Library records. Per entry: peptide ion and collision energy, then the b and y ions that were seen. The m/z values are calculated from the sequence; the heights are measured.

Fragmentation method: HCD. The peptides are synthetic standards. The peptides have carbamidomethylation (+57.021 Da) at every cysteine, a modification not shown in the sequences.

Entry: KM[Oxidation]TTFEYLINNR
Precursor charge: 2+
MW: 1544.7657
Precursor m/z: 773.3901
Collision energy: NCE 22
[1270.643, 100] y10; [709.343, 89] y11(2+); [1417.678, 76] y11;
[792.436, 55] y6; [921.479, 53] y7; [1068.547, 52] y8;
[403.205, 50] y3; [276.138, 42] b2; [516.289, 40] y4;
[629.373, 33] y5; [1169.595, 33] y9; [1143.575, 29] b9;
[1030.491, 21] b8; [289.162, 17] y2; [754.344, 17] b6;
[917.407, 17] b7; [175.119, 14] y1; [625.301, 14] b5
END

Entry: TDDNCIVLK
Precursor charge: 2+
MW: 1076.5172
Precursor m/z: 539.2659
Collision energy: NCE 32
[861.450, 100] y7; [217.082, 66] b2; [147.113, 62] y1;
[260.197, 58] y2; [976.477, 46] y8; [359.265, 45] y3;
[746.423, 37] y6; [632.380, 26] y5; [472.349, 16] y4;
[332.109, 14] b3; [446.152, 9] b4; [606.182, 8] b5;
[719.266, 3] b6; [818.335, 2] b7; [488.742, 1] y8(2+);
[373.715, 1] y6(2+); [431.229, 1] y7(2+)
END

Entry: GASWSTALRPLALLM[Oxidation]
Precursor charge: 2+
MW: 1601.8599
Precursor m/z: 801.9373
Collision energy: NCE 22
[279.137, 100] y2; [166.053, 85] y1; [719.414, 60] b14(2+);
[1324.737, 49] b13; [673.395, 49] y6; [930.479, 45] b9;
[662.872, 43] b13(2+); [392.221, 39] y3; [1114.665, 36] y10;
[1013.618, 36] y9; [829.496, 34] y7; [1201.697, 34] y11;
[942.581, 32] y8; [1211.653, 30] b12; [1437.821, 28] b14;
[694.392, 21] y12(2+); [774.378, 19] b8; [463.258, 19] y4;
[737.908, 16] y13(2+); [489.209, 14] b5; [1140.616, 14] b11;
[590.257, 10] b6; [402.177, 8] b4; [606.330, 8] b12(2+);
[661.294, 7] b7; [216.098, 5] b3; [129.066, 2] b2
END

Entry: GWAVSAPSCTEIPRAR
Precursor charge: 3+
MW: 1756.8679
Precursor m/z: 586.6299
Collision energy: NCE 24
[672.838, 100] y12(2+); [757.891, 74] y14(2+); [722.372, 47] y13(2+);
[593.803, 43] y10(2+); [244.108, 29] b2; [315.145, 29] b3;
[629.322, 22] y11(2+); [414.214, 6] b4; [572.283, 4] b6;
[501.246, 2] b5; [545.277, 1] y9(2+)
END

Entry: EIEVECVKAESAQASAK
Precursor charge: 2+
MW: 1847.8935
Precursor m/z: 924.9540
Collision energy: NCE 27
[990.521, 100] y10; [862.427, 99] y9; [803.891, 89] y15(2+);
[739.369, 81] y14(2+); [1378.663, 64] y13; [372.177, 62] b3;
[1249.620, 56] y12; [662.347, 38] y7; [791.389, 38] y8;
[1089.590, 36] y11; [305.182, 35] y3; [689.835, 33] y13(2+);
[376.219, 33] y4; [625.314, 30] y12(2+); [859.387, 25] b7;
[243.134, 25] b2; [471.245, 25] b4; [860.433, 24] y16(2+);
[760.318, 21] b6; [600.288, 20] b5; [218.150, 20] y2;
[1187.561, 19] b10; [1477.732, 18] y14; [1058.519, 17] b9;
[504.278, 17] y5; [147.113, 14] y1; [575.315, 12] y6;
[737.348, 10] b13(2+); [772.867, 10] b14(2+); [1606.774, 10] y15;
[1473.689, 9] b13; [1544.726, 8] b14; [1631.758, 7] b15;
[816.383, 7] b15(2+); [987.482, 6] b8; [1702.795, 6] b16;
[1345.630, 6] b12; [1274.593, 5] b11; [851.901, 2] b16(2+)
END

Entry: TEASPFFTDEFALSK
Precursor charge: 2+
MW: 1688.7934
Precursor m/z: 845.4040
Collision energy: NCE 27
[1301.641, 100] y11; [651.324, 66] y11(2+); [231.098, 51] b2;
[302.135, 30] b3; [1057.520, 27] y9; [389.167, 25] b4;
[910.452, 22] y8; [1459.710, 19] y13; [694.840, 19] y12(2+);
[1388.673, 18] y12; [1204.589, 13] y10; [234.145, 9] y2;
[809.404, 8] y7; [694.377, 5] y6; [418.266, 5] y4;
[347.229, 5] y3; [565.334, 4] y5; [633.288, 3] b6;
[147.113, 2] y1; [780.356, 2] b7; [486.219, 2] b5;
[602.798, 1] y10(2+); [730.359, 1] y13(2+); [1343.579, 1] b12
END

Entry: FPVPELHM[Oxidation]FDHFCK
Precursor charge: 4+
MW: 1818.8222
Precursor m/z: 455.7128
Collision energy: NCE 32
[492.885, 100] y11(3+); [738.824, 76] y11(2+); [307.143, 53] y2;
[454.212, 36] y3; [591.271, 35] y4; [625.776, 32] y9(2+);
[569.234, 31] y8(2+); [245.128, 20] b2; [690.297, 19] y10(2+);
[147.113, 17] y1; [853.366, 16] y6; [296.139, 12] y4(2+);
[1000.402, 11] y7; [706.298, 11] y5; [500.704, 10] y7(2+);
[417.520, 5] y9(3+); [1137.460, 5] y8; [344.197, 5] b3;
[379.825, 4] y8(3+); [788.358, 4] y12(2+); [456.213, 3] b11(3+);
[1250.545, 3] y9; [525.908, 3] y12(3+); [427.187, 2] y6(2+);
[757.350, 1] b12(2+); [441.250, 1] b4
END